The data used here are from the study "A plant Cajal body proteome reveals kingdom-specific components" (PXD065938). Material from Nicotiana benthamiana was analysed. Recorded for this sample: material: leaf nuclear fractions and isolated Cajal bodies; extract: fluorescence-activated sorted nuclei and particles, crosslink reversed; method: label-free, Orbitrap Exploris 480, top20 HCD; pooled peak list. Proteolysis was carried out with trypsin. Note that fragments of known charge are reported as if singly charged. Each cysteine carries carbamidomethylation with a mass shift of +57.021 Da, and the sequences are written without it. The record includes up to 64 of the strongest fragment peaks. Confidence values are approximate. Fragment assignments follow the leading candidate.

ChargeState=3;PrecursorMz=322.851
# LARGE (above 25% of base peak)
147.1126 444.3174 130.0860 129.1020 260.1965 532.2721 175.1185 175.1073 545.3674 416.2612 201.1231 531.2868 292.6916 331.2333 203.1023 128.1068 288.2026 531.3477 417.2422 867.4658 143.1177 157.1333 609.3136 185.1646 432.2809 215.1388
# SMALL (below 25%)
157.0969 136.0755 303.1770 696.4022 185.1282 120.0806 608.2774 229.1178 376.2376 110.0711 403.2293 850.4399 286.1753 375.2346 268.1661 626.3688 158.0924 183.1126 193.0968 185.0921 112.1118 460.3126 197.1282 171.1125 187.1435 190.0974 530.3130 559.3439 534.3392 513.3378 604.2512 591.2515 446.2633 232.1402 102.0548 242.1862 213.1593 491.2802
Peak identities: 147.1126 is y1 +K, 260.1965 is y2 +I, 331.2333 is y3 +A, 446.2633 is y4 +D, 559.3439 is y5 +L, 696.4022 is y6 +H, 867.4658 is y8 +GN, 157.0969 is b2 +VG, 130.0860 is y1-NH3, 242.1862 is y2-H2O, 850.4399 is y8-NH3, 129.1020 is a2, 110.0711 is immonium H
Interpretation: VGNHLDAIK
Confidence: almost certain, 99%
Other contenders: none close
Modified residues: none; Chemical formula: C42H71N13O13; Calculated mass: 965.5294 Da; Matched intensity: 28%